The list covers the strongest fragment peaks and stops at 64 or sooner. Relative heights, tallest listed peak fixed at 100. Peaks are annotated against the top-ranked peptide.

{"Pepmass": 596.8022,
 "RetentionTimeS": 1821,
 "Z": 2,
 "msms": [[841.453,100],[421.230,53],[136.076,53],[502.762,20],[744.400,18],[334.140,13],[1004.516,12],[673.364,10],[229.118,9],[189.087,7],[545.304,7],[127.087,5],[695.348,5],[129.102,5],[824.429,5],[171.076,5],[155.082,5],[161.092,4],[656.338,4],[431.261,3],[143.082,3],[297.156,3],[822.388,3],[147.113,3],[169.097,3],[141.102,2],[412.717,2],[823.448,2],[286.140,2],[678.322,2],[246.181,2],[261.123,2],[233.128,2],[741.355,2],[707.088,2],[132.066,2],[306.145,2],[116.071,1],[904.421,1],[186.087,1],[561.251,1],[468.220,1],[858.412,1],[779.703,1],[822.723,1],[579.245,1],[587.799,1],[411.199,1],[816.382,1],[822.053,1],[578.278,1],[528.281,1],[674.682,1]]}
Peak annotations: 147.113 (y1), 246.181 (y2), 431.261 (y4), 545.304 (y5), 673.364 (y6), 744.400 (y7), 841.453 (y8), 421.230 (y8 2+), 1004.516 (y9), 502.762 (y9 2+), 189.087 (b2), 129.102 (y1-H2O), 528.281 (y5-NH3), 656.338 (y6-NH3), 824.429 (y8-NH3), 412.717 (y8-NH3 2+), 171.076 (b2-H2O), 334.140 (b3-H2O), 161.092 (a2), 587.799 (prec-H2O 2+), 141.102 (internal-PA-CO), 169.097 (internal-PA), 186.087 (internal-GQ), 233.128 (internal-YP-CO), 261.123 (internal-YP), 297.156 (internal-PAQ), 411.199 (internal-PAQN), 468.220 (internal-PAQNG), 136.076 (imm Y)
Rank 1: STYPAQNGQVK
Confidence: very high, 99%
Close rivals: none in contention
Modified residues: none
Molecular formula: C51H81N15O18
Monoisotopic mass: 1191.5884 Da
Mass error: +1.2 ppm
Matched intensity: 86%
Bond coverage: 8 of 10
Protein match: Receptor-type tyrosine-protein phosphatase C (PTPRC, P08575)
Residues: 1227-1237
Neutral mass: 1191.590 Da
Order not shown by the fragments: S1-T2, G8-Q9

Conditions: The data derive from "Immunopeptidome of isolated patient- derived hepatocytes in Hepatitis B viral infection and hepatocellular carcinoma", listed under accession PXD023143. Sample: Homo sapiens. Recorded for this sample: extract: HLA-I bound peptides (immunoprecipitation). Digestion protocol: none (no protease). Spectra were recorded on Orbitrap Fusion Lumos using HCD fragmentation.